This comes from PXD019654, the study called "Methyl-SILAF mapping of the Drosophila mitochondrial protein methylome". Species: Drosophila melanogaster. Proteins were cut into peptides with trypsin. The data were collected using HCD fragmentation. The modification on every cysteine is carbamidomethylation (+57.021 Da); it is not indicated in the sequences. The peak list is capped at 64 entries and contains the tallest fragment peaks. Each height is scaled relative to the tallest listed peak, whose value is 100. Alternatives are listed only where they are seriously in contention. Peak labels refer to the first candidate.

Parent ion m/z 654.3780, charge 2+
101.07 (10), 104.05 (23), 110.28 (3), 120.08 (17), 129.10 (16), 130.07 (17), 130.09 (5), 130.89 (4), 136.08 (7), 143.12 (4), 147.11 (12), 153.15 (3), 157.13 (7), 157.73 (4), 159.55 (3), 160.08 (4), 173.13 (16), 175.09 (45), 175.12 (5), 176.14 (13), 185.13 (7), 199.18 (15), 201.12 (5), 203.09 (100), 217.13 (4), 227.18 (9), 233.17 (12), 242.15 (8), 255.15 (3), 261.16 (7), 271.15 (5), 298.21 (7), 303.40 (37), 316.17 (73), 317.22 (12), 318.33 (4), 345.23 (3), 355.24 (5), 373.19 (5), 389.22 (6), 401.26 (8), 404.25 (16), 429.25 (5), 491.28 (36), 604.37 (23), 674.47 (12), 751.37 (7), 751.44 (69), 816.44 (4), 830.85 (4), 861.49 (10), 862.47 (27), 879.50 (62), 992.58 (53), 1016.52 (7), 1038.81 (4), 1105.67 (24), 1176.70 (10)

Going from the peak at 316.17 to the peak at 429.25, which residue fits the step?
The residue matching the gap of 113.08 is leucine or isoleucine (L/I), residue mass 113.08.

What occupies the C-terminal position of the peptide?
Residue: lysine (K).

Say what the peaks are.
- b2, 203.09
- b3, 316.17
- y7, 751.44
- y8, 879.50
- y9, 992.58
- a2, 175.09
- y5, 491.28
- y8-NH3, 862.47
- y10, 1105.67
- y6, 604.37
- imm M, 104.05
- imm F, 120.08
- y1-H2O, 129.10
- y4, 404.25
- internal IS-CO, 173.13
- internal LL-CO, 199.18
- y1, 147.11
- internal FI-CO, 233.17
- y3, 317.22
- y11, 1176.70
- imm Q, 101.07
- y8-H2O, 861.49
- internal LL, 227.18
- a4, 401.26
- internal LQ, 242.15
- internal AL-CO, 157.13
- internal ALL, 298.21
- internal AL, 185.13
- internal FI, 261.16
- internal LQF, 389.22
- internal LLQ, 355.24
- b4, 429.25
- y1-NH3, 130.09
- internal IS, 201.12

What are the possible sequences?
MALLQFISSGLK (almost certain)

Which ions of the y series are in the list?
y1, y3, y4, y5, y6, y7, y8, y9, y10 and y11.

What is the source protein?
Aconitate hydratase, mitochondrial (mAcon1, Q9VIE8), residues 112 to 123.